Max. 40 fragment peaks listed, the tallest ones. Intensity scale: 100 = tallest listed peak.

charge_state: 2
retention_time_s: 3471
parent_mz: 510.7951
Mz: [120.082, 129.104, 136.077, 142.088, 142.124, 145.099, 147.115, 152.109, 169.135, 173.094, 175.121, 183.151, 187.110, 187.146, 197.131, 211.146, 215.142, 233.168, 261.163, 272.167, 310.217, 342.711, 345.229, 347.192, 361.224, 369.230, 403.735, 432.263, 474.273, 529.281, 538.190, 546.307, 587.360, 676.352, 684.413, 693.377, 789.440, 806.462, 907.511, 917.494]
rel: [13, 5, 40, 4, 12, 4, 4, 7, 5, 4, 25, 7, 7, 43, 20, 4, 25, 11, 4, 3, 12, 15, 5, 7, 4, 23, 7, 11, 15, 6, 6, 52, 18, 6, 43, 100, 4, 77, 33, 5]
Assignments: F immonium at 120.082; y1+ at 175.121; a2+ at 187.146; b2-H2O+ at 197.131; b2+ at 215.142; int(LF-CO) at 233.168; int(LF) at 261.163; b3-H2O+ at 310.217; y5++ at 347.192; y2+ at 361.224; y6++ at 403.735; y3+ at 432.263; y4-NH3+ at 529.281; y4+ at 546.307; y5-NH3+ at 676.352; y5+ at 693.377; y6-NH3+ at 789.440; y6+ at 806.462; y7+ at 907.511
Match: LTLFNAK(+58.01)R
Estimated probability: 75%

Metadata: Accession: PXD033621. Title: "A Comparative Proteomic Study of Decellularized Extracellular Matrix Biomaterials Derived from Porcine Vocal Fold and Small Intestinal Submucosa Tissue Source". Sample organism: Sus scrofa. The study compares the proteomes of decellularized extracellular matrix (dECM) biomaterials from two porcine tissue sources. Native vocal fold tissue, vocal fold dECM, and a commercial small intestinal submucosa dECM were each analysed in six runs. Sample details: material: small intestinal submucosa; treatment: decellularized (commercial). Digestion of the proteins employed trypsin. Measured on Orbitrap Fusion.